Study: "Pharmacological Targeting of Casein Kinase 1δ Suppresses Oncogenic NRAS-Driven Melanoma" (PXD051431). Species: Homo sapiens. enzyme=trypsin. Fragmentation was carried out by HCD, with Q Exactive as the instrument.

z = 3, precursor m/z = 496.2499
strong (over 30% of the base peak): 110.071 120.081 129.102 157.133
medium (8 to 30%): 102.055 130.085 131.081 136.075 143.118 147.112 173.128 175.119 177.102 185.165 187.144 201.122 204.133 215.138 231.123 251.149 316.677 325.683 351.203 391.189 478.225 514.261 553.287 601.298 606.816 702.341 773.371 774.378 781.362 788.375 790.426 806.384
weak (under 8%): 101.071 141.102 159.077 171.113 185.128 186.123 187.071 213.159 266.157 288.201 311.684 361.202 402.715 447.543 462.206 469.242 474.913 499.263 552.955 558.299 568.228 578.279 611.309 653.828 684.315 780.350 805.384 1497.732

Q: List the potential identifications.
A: KHLTSM(+15.99)ATSYFGK (99%)

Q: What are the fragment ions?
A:
y1-H2O: 129.102
imm. F: 120.081
imm. H: 110.071
imm. Y: 136.075
y1: 147.112
y3: 351.203
y1-NH3: 130.085
y6: 702.341
y5: 601.298
y2: 204.133
y7: 773.371
y4: 514.261
b9-H2O²⁺: 478.225
b2: 266.157
precursor-CH4SO³⁺: 474.913
y2-H2O: 186.123

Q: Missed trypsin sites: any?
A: 1 missed: after K1.